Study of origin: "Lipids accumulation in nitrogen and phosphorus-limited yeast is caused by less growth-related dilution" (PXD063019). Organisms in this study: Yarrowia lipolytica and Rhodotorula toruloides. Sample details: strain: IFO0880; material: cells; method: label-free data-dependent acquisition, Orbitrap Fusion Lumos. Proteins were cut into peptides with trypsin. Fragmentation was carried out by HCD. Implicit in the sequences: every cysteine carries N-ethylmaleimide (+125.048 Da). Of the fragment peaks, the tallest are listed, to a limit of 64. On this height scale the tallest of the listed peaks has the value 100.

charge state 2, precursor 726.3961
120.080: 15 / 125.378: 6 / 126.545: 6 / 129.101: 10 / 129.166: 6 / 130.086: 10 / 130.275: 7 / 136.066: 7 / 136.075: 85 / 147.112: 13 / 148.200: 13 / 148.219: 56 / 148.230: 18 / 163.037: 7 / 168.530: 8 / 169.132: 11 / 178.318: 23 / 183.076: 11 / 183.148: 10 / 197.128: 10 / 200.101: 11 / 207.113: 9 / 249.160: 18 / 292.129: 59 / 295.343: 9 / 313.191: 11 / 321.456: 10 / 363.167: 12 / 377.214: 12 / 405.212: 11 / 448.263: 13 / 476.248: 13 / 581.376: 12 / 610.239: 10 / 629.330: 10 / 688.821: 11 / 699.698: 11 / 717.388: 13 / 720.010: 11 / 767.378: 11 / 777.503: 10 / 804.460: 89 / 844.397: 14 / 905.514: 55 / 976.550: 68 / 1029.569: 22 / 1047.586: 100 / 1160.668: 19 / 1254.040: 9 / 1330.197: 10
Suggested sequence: GAYIAATPLTFAQK
Conf.: 0.90
Elemental formula: C68H106N16O19
Calculated monoisotopic mass: 1450.7820 Da
Error: -3.0 ppm
Explained intensity: 59%
Bond coverage: 6 of 13
Measured neutral mass: 1450.778 Da
Termini: one end was not made by the enzyme
Fragment assignments:
120.080: 15 [imm F] / 125.378: 6 [unassigned] / 126.545: 6 [unassigned] / 129.101: 10 [y1-H2O+] / 129.166: 6 [unassigned] / 130.086: 10 [y1-NH3+] / 130.275: 7 [unassigned] / 136.066: 7 [unassigned] / 136.075: 85 [imm Y] / 147.112: 13 [y1+] / 148.200: 13 [unassigned] / 148.219: 56 [unassigned] / 148.230: 18 [unassigned] / 163.037: 7 [unassigned] / 168.530: 8 [unassigned] / 169.132: 11 [unassigned] / 178.318: 23 [unassigned] / 183.076: 11 [unassigned] / 183.148: 10 [unassigned] / 197.128: 10 [unassigned] / 200.101: 11 [int(AQ)] / 207.113: 9 [unassigned] / 249.160: 18 [unassigned] / 292.129: 59 [b3+] / 295.343: 9 [unassigned] / 313.191: 11 [unassigned] / 321.456: 10 [unassigned] / 363.167: 12 [unassigned] / 377.214: 12 [unassigned] / 405.212: 11 [b4+] / 448.263: 13 [unassigned] / 476.248: 13 [b5+] / 581.376: 12 [unassigned] / 610.239: 10 [unassigned] / 629.330: 10 [unassigned] / 688.821: 11 [unassigned] / 699.698: 11 [unassigned] / 717.388: 13 [precursor-H2O++] / 720.010: 11 [unassigned] / 767.378: 11 [unassigned] / 777.503: 10 [unassigned] / 804.460: 89 [y7+] / 844.397: 14 [unassigned] / 905.514: 55 [y8+] / 976.550: 68 [y9+] / 1029.569: 22 [y10-H2O+] / 1047.586: 100 [y10+] / 1160.668: 19 [y11+] / 1254.040: 9 [unassigned] / 1330.197: 10 [unassigned]